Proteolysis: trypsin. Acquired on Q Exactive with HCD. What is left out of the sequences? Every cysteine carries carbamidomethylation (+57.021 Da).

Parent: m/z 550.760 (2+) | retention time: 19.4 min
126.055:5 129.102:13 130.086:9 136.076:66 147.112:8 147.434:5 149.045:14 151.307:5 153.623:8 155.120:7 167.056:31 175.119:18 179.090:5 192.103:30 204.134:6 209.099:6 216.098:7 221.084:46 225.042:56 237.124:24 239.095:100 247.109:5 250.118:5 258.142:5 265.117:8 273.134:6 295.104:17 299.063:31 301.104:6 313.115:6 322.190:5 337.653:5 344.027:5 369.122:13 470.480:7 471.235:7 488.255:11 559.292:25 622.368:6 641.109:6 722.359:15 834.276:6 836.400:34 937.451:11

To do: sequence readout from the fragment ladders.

The neutral mass calculated from the precursor m/z 550.760 and charge 2+ is 1099.505 Da.

y ions: C-terminus first, starting mass water plus a proton (19.018):
y1 175.119: +156.101 = R
y ion 488.255: +313.136 = residues left unassigned
y ion 559.292: +71.037 = A
y ion 722.359: +163.067 = Y
y ion 836.400: +114.041 = N
y ion 937.451: +101.051 = T
From the last y ion to the whole peptide (MH+): 163.06 = Y

These steps get as far as YTNYA[gap 313.136]R, leaving the gaps open.

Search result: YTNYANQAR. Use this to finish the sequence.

313.136: NQA, 313.139 by calculation
Total: 1099.505 Da calculated, 1099.505 Da from the precursor.

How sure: confident
Peak annotations:
136.076: imm(Y)
836.400: y7
559.292: y5
237.124: a2
175.119: y1
722.359: y6
488.255: y4
937.451: y8
265.117: b2
471.235: y4-17
247.109: b2-18